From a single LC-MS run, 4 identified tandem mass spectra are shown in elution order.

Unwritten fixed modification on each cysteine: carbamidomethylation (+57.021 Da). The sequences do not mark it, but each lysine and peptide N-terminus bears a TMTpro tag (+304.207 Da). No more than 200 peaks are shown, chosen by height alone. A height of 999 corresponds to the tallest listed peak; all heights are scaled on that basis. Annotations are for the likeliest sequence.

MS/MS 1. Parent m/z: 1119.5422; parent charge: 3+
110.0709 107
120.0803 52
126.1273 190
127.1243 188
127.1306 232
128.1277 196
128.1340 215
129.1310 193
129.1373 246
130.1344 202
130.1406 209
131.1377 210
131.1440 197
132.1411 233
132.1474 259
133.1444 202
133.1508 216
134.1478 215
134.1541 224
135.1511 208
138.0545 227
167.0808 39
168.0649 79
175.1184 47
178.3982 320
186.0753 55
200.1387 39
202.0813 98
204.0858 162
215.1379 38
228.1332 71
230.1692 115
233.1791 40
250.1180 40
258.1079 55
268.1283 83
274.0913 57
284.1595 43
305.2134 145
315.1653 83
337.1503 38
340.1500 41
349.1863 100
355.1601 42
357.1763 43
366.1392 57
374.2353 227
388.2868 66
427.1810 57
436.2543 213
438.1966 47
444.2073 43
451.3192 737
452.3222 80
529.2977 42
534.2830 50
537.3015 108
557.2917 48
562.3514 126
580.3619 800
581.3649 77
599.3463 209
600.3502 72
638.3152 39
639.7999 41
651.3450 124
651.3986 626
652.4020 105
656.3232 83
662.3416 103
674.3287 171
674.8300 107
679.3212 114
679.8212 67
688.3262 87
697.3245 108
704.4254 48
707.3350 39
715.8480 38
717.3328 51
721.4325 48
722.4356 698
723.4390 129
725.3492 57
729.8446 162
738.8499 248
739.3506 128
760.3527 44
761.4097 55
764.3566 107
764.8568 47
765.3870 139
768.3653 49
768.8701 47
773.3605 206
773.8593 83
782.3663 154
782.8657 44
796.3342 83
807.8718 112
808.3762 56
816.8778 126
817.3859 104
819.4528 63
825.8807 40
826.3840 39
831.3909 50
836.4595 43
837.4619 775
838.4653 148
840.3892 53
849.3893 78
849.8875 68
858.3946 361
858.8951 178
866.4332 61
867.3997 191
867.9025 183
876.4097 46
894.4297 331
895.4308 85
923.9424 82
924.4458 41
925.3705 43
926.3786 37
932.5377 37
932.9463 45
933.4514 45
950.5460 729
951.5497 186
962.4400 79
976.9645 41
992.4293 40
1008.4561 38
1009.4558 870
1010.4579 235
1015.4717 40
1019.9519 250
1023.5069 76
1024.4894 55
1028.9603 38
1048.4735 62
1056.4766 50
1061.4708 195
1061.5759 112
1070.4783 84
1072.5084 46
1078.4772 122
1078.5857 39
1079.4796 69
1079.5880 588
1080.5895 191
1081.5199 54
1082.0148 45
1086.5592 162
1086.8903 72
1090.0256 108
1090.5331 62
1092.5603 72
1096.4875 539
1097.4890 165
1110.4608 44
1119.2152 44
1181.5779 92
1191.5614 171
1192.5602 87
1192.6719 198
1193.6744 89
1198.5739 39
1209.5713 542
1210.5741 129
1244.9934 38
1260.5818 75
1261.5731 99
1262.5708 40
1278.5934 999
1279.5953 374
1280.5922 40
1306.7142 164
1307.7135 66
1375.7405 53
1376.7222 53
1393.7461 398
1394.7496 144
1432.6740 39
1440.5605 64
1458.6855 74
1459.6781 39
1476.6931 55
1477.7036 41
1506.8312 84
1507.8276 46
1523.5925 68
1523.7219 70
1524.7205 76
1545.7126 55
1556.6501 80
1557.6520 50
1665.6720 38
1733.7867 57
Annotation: y1 +K (451.3192), y2 +E (580.3619), y3 +A (651.3986), y4 +A (722.4356), y5 +D (837.4619), y6 +L (950.5460), y7 +E (1079.5880), y8 +L (1192.6719), y9 +N (1306.7142), y10 +S (1393.7461), y11 +L (1506.8312), b1 +M (436.2543), b2 +T (537.3015), b3 +N (651.3450), b4 +N (765.3870), b5 +E (894.4297), b6 +D (1009.4558), b7 +S (1096.4875), b8 +L (1209.5713), y2-H2O (562.3514), y4-H2O (704.4254), y5-H2O (819.4528), y6-H2O (932.5377), y7-H2O (1061.5759), y10-H2O (1375.7405), y10-NH3 (1376.7222), b6-NH3 (992.4293), b7-H2O (1078.4772), b8-H2O (1191.5614), b9-H3PO4 (1278.5934), b11-H3PO4 (1476.6931), b11-H2O (1556.6501), a5 (866.4332), a8 (1181.5779), int NL-CO (200.1387), int SN (202.0813), int TL (215.1379), int NL (228.1332), int DAA (258.1079), int LSN (315.1653), int NLE (357.1763), int SNLE (444.2073), cleaved tag (305.2134), tag reporter (126.1273), tag reporter (127.1243), tag reporter (127.1306), tag reporter (128.1277), tag reporter (128.1340), tag reporter (129.1310), tag reporter (129.1373), tag reporter (130.1344), tag reporter (130.1406), tag reporter (131.1377), tag reporter (131.1440), tag reporter (132.1411), tag reporter (132.1474), tag reporter (133.1444), tag reporter (133.1508), tag reporter (134.1478), tag reporter (134.1541), tag reporter (135.1511), y1 M+1 (452.3222), y2 M+1 (581.3649), y3 M+1 (652.4020), y4 M+1 (723.4390), y5 M+1 (838.4653), b5 M+1 (895.4308), y6 M+1 (951.5497), b6 M+1 (1010.4579), b7-H2O M+1 (1079.4796), y7 M+1 (1080.5895), b7 M+1 (1097.4890), b8-H2O M+1 (1192.5602), y8 M+1 (1193.6744), b8 M+1 (1210.5741), b9-H3PO4 M+1 (1279.5953), b9-H3PO4 M+2 (1280.5922), y9 M+1 (1307.7135), y10 M+1 (1394.7496), b11-H3PO4 M+1 (1477.7036), y11 M+1 (1507.8276), b11-H2O M+1 (1557.6520)
Peptide call: MTNNEDSLS(ph)PTSSTLSNLELDAAEK with an M+1 precursor (prob. 0.95)

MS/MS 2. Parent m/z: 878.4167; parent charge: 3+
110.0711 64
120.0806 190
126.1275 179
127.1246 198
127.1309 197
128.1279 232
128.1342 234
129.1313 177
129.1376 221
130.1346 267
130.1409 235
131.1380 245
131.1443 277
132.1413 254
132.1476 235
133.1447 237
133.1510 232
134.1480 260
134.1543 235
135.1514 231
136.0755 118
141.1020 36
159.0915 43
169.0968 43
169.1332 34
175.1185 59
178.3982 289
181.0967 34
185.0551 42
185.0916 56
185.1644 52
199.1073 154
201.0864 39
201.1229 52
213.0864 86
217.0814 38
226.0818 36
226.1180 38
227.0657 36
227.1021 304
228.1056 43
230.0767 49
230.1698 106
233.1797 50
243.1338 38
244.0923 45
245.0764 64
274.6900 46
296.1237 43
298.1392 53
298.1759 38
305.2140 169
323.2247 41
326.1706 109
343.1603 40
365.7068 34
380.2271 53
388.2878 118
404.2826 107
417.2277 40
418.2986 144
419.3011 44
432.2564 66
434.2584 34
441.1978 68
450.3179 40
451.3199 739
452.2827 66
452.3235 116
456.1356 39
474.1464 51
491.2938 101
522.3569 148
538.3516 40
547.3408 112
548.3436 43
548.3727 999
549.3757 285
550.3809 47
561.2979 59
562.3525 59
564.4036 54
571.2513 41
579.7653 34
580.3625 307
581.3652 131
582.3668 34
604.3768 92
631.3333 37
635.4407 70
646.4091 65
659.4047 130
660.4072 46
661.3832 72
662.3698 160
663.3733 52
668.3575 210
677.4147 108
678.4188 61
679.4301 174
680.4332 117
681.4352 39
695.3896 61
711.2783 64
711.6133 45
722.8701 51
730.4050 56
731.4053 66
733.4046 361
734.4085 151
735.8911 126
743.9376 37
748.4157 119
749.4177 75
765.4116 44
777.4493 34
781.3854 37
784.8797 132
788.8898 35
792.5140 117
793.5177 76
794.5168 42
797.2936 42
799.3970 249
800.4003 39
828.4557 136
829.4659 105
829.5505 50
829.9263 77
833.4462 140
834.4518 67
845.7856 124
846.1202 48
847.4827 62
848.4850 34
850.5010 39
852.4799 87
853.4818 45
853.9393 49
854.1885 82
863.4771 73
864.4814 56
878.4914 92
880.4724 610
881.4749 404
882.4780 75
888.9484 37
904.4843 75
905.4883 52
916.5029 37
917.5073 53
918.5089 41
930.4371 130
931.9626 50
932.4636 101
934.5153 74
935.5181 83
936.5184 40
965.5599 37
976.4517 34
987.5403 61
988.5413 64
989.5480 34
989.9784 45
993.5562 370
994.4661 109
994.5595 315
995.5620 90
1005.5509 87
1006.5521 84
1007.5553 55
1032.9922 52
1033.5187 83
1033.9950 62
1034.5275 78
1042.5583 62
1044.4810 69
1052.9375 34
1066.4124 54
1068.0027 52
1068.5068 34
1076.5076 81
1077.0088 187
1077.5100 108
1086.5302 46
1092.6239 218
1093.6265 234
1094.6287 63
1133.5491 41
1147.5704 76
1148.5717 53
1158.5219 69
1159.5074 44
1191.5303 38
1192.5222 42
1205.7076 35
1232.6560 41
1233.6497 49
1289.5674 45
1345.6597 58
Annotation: y1 +K (451.3199), y2 +P (548.3727), y2++ (274.6900), y3 +E (677.4147), y5 +GE (863.4771), b1 +L (418.2986), b2 +E (547.3408), b3 +D (662.3698), b4 +A (733.4046), b5 +F (880.4724), b6 +I (993.5562), b7 +V (1092.6239), b8 +I (1205.7076), y3-H2O (659.4047), y15-H3PO4++ (994.4661), a5 (852.4799), a6 (965.5599), imm(F) (120.0806), cleaved tag (305.2140), tag reporter (126.1275), tag reporter (127.1246), tag reporter (127.1309), tag reporter (128.1279), tag reporter (128.1342), tag reporter (129.1313), tag reporter (129.1376), tag reporter (130.1346), tag reporter (130.1409), tag reporter (131.1380), tag reporter (131.1443), tag reporter (132.1413), tag reporter (132.1476), tag reporter (133.1447), tag reporter (133.1510), tag reporter (134.1480), tag reporter (134.1543), tag reporter (135.1514), b1 M+1 (419.3011), y1 M+1 (452.3235), b2 M+1 (548.3436), y2 M+1 (549.3757), y2 M+2 (550.3809), y3-H2O M+1 (660.4072), b3 M+1 (663.3733), y3 M+1 (678.4188), b4 M+1 (734.4085), a5 M+1 (853.4818), y5 M+1 (864.4814), b5 M+1 (881.4749), b5 M+2 (882.4780), b6 M+1 (994.5595), b6 M+2 (995.5620), b7 M+1 (1093.6265), b7 M+2 (1094.6287)
Peptide call: LEDAFIVIS(ph)DS(ph)DGEEPK with an M+1 precursor (prob. 0.99)

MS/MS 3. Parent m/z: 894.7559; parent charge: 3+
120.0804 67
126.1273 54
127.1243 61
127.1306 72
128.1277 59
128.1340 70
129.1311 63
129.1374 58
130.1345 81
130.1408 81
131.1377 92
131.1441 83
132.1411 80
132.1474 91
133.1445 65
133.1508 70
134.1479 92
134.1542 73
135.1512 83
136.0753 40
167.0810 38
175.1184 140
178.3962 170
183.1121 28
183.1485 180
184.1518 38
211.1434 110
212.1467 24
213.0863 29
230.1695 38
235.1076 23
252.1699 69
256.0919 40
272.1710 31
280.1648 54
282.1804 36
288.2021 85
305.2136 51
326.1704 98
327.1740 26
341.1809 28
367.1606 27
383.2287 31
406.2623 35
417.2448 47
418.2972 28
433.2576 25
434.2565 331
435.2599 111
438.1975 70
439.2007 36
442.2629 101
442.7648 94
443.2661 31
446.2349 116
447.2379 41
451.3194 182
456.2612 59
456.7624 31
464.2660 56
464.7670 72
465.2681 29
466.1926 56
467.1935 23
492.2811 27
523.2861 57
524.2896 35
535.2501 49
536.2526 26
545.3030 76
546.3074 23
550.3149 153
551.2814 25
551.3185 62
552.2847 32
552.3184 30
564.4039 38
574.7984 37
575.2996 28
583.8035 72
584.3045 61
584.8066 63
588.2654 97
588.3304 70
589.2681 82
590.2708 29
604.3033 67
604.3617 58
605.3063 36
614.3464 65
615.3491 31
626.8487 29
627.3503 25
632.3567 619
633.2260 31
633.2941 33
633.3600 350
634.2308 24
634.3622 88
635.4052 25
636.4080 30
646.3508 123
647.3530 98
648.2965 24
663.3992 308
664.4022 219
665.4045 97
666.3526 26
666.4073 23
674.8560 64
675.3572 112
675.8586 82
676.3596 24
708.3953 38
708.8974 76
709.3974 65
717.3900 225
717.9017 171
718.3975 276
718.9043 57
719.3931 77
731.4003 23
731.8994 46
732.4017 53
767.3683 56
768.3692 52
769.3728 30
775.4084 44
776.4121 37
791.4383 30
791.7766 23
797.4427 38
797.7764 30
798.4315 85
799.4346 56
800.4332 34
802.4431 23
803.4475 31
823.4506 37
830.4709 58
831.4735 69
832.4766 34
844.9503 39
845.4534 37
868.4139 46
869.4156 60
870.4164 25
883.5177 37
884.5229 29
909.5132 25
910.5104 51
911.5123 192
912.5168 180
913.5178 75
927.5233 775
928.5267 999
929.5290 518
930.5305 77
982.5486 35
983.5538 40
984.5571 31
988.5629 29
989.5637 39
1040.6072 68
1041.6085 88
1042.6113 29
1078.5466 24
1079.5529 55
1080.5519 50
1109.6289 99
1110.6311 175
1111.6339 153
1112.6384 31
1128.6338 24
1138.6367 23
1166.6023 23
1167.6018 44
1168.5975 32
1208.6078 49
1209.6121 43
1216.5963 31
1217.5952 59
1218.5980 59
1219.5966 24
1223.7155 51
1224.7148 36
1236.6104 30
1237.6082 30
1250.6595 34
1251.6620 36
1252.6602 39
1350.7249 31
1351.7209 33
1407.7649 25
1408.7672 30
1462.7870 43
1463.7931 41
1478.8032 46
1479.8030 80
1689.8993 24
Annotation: y1 +R (175.1184), y2 +L (288.2021), y3 +E (417.2448), y4 +Q (545.3030), y5 +T (646.3508), y6 +A (717.3900), y7 +I (830.4709), y8 +P (927.5233), y8++ (464.2660), y9 +L (1040.6072), y10++ +S(ph) (604.3033), b1 +E (434.2565), b3 +PT (632.3567), y8-H2O (909.5132), y10-H3PO4 (1109.6289), b3-H2O (614.3464), b5-H3PO4 (798.4315), b6-H3PO4 (911.5123), b7-H3PO4 (982.5486), a1 (406.2623), a3 (604.3617), int PIA (282.1804), int PIAT (383.2287), cleaved tag (305.2136), tag reporter (126.1273), tag reporter (127.1243), tag reporter (127.1306), tag reporter (128.1277), tag reporter (128.1340), tag reporter (129.1311), tag reporter (129.1374), tag reporter (130.1345), tag reporter (130.1408), tag reporter (131.1377), tag reporter (131.1441), tag reporter (132.1411), tag reporter (132.1474), tag reporter (133.1445), tag reporter (133.1508), tag reporter (134.1479), tag reporter (134.1542), tag reporter (135.1512), b1 M+1 (435.2599), y4 M+1 (546.3074), b3-H2O M+1 (615.3491), b3 M+1 (633.3600), b3 M+2 (634.3622), y5 M+1 (647.3530), b5-H3PO4 M+1 (799.4346), b5-H3PO4 M+2 (800.4332), b6-H3PO4 M+1 (912.5168), b6-H3PO4 M+2 (913.5178), b7-H3PO4 M+1 (983.5538), b7-H3PO4 M+2 (984.5571), y9 M+1 (1041.6085), y9 M+2 (1042.6113)
Peptide call: EPTPS(ph)IAS(ph)DIS(ph)LPIATQELR (prob. 0.95)

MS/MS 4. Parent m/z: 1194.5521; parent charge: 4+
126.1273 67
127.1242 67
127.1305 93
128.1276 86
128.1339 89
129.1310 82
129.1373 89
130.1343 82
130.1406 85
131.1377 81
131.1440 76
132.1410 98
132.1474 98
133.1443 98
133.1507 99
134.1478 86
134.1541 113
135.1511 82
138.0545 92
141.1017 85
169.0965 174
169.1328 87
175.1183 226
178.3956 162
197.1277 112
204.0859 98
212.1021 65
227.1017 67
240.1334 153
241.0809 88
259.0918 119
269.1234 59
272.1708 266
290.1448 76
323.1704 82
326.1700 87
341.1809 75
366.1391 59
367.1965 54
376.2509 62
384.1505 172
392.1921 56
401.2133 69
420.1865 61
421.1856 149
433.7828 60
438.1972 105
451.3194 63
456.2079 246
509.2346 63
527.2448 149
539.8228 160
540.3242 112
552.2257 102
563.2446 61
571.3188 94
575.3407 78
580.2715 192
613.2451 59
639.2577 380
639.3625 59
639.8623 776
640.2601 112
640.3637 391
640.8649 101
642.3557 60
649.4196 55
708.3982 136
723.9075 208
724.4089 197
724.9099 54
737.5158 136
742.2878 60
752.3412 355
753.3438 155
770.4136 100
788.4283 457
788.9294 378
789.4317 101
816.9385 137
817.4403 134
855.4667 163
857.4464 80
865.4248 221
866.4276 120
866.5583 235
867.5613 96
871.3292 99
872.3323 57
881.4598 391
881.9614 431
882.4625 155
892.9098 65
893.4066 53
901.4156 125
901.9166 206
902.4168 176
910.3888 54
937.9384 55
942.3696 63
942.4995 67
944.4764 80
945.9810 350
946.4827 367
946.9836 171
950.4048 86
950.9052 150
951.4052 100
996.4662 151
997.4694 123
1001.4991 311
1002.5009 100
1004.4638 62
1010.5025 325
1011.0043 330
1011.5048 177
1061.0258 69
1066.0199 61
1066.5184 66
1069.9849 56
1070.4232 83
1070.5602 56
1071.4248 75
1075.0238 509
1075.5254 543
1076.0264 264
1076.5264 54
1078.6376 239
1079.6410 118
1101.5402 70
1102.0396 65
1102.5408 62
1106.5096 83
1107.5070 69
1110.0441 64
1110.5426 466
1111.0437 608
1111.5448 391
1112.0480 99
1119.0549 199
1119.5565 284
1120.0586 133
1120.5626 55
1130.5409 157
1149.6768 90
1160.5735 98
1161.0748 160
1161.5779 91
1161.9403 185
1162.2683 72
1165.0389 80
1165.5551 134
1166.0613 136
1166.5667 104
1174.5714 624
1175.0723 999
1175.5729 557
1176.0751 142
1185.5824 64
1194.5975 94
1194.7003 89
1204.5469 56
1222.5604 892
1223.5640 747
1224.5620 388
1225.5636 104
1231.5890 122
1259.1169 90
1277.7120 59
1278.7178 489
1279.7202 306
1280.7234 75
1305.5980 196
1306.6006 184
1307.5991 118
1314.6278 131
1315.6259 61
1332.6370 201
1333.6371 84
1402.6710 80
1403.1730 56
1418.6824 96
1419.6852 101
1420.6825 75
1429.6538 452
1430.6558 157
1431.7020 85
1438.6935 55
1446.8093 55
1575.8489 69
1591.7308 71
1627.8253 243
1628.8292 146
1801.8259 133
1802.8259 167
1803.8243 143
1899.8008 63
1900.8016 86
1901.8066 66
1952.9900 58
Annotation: y1 +R (175.1183), y2 +D (290.1448), y3 +M (421.1856), y4 +M (552.2257), y5 +S (639.2577), y6 +L (752.3412), y7 +I (865.4248), y8 +M (996.4662), y10 +PE (1222.5604), y16 (1899.8008), y16++ (950.4048), b1 +K (737.5158), b2 +E (866.5583), b2++ (433.7828), b4 +PD (1078.6376), b4++ (539.8228), b5 +A (1149.6768), b5++ (575.3407), b6 +E (1278.7178), b6++ (639.8623), b8 +PA (1446.8093), b8++ (723.9075), b9 +E (1575.8489), b9++ (788.4283), b10++ +G (816.9385), b11++ +E (881.4598), b12++ +E (945.9810), b13++ +E (1010.5025), b14++ +E (1075.0238), b15++ +A (1110.5426), b16++ +Q (1174.5714), y10-H2O (1204.5469), y11-H3PO4 (1305.5980), y12-H3PO4 (1418.6824), y16-H3PO4 (1801.8259), y16-H3PO4++ (901.4156), b13-H2O++ (1001.4991), b14-H2O++ (1066.0199), b15-H2O++ (1101.5402), prec+++ (1591.7308), int PA-CO (141.1017), int PA (169.0965), int PN (212.1021), int EP (227.1017), int PAA (240.1334), int EE-H2O (241.0809), int EE (259.0918), int PNG (269.1234), int PAAT (341.1809), int PNGD (384.1505), int PAATD (456.2079), int PAATDA (527.2448), int PAEGEE (613.2451), tag reporter (126.1273), tag reporter (127.1242), tag reporter (127.1305), tag reporter (128.1276), tag reporter (128.1339), tag reporter (129.1310), tag reporter (129.1373), tag reporter (130.1343), tag reporter (130.1406), tag reporter (131.1377), tag reporter (131.1440), tag reporter (132.1410), tag reporter (132.1474), tag reporter (133.1443), tag reporter (133.1507), tag reporter (134.1478), tag reporter (134.1541), tag reporter (135.1511), b4++ M+1 (540.3242), y5 M+1 (640.2601), b6++ M+1 (640.3637), b6++ M+2 (640.8649), b8++ M+1 (724.4089), b8++ M+2 (724.9099), y6 M+1 (753.3438), b9++ M+1 (788.9294), b9++ M+2 (789.4317), b10++ M+1 (817.4403), y7 M+1 (866.4276), b2 M+1 (867.5613), b11++ M+1 (881.9614), b11++ M+2 (882.4625), y16-H3PO4++ M+1 (901.9166), y16-H3PO4++ M+2 (902.4168), b12++ M+1 (946.4827), b12++ M+2 (946.9836), y16++ M+1 (950.9052), y16++ M+2 (951.4052), y8 M+1 (997.4694), b13++ M+1 (1011.0043), b13++ M+2 (1011.5048), b14-H2O++ M+1 (1066.5184), b14++ M+1 (1075.5254), b14++ M+2 (1076.0264), b14++ M+3 (1076.5264), b4 M+1 (1079.6410), b15-H2O++ M+1 (1102.0396), b15-H2O++ M+2 (1102.5408), b15++ M+1 (1111.0437), b15++ M+2 (1111.5448), b15++ M+3 (1112.0480), b16++ M+1 (1175.0723), b16++ M+2 (1175.5729), b16++ M+3 (1176.0751), y10 M+1 (1223.5640), y10 M+2 (1224.5620), y10 M+3 (1225.5636), b6 M+1 (1279.7202), b6 M+2 (1280.7234), y11-H3PO4 M+1 (1306.6006), y11-H3PO4 M+2 (1307.5991), y12-H3PO4 M+1 (1419.6852), y12-H3PO4 M+2 (1420.6825), y16-H3PO4 M+1 (1802.8259), y16-H3PO4 M+2 (1803.8243), y16 M+1 (1900.8016), y16 M+2 (1901.8066)
Peptide call: KEPDAEPAEGEEEEAQPAATDAPNGDLT(ph)PEMILSMMDR with an M+2 precursor (prob. 0.95)

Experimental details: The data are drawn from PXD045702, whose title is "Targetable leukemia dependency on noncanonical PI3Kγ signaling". Species sampled: Homo sapiens. The study examines the dependency of acute leukemia cells on noncanonical PI3Kγ signaling, including PAK1 as a substrate, and the effects of the PI3Kγ inhibitor eganelisib. These runs are two injections of one TMTpro-18plex multiplexed phosphopeptide-enriched sample, so the conditions are mixed within each run. Conditions of this sample: extract: phosphopeptide enrichment (Fe-NTA). Digestion was done with trypsin. Peptides were fragmented with HCD and the spectra were recorded on Orbitrap Fusion Lumos.